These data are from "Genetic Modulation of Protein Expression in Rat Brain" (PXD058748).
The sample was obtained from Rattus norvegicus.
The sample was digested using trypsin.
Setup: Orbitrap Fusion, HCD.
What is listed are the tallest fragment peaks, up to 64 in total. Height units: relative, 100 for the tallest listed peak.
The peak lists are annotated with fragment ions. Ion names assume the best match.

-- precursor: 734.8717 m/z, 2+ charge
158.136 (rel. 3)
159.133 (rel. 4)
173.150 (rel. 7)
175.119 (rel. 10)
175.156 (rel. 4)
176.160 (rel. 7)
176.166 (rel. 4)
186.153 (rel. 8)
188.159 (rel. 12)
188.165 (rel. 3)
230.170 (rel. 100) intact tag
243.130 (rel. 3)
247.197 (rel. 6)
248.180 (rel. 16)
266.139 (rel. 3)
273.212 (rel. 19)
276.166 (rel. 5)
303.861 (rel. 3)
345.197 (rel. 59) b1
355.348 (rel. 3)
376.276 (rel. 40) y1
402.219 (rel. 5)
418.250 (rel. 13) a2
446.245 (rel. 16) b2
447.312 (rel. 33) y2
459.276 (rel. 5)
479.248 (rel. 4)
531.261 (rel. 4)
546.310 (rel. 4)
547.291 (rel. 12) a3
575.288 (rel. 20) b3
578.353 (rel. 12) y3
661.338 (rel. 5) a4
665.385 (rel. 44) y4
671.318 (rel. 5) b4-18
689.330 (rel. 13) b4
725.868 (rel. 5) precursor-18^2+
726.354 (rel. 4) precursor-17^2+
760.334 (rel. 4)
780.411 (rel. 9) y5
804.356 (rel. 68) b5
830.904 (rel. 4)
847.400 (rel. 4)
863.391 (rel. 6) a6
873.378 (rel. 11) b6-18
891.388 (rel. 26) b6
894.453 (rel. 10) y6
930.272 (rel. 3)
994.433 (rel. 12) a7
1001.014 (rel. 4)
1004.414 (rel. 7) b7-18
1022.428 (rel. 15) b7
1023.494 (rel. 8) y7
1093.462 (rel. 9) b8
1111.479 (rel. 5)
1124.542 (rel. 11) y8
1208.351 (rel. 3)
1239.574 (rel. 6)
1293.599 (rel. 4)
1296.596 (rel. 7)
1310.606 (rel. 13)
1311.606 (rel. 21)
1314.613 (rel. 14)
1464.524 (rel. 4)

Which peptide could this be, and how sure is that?
(tmt)-DTENDSMAK(tmt)
Confidence: 99%

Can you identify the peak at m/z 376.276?
The signal at m/z 376.276 corresponds to y1, namely the last residue (K), charge 1+.